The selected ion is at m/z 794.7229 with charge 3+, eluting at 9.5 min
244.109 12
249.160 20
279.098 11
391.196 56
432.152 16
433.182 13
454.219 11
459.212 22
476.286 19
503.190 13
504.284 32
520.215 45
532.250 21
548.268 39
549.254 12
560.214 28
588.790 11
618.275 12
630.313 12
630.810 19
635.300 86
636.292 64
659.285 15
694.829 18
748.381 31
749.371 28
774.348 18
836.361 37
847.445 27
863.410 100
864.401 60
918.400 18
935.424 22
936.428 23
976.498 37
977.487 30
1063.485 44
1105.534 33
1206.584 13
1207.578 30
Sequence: YINIGC(+57.02)DVQITELDISTENGK 99%
Theoretical neutral mass: 2381.1421 Da
Error: +2.0 ppm
Bonds covered: 12 of 20
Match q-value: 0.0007
Observed mass: 2381.147 Da
Ion assignments:
a2	249.160
b3	391.196
int. GC(+57.02)DV	432.152
int. TELD	459.212
a4	476.286
int. C(+57.02)DVQ	503.190
b4	504.284
y5	548.268
y6-NH3	618.275
y6	635.300
y7	748.381
b7	836.361
y8	863.410
b8-NH3	918.400
b8	935.424
b8 isotope	936.428
y9	976.498
b9	1063.485
y10	1105.534
y11	1206.584

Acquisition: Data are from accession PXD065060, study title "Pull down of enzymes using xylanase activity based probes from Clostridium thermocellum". The analysed material came from Acetivibrio thermocellus DSM 2360. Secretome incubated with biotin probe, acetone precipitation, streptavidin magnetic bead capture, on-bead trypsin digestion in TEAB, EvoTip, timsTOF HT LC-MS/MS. The sample: strain: DSM 2360; material: secretome; medium: MTC medium with cellobiose. Enzyme: trypsin. Data were collected on timsTOF HT.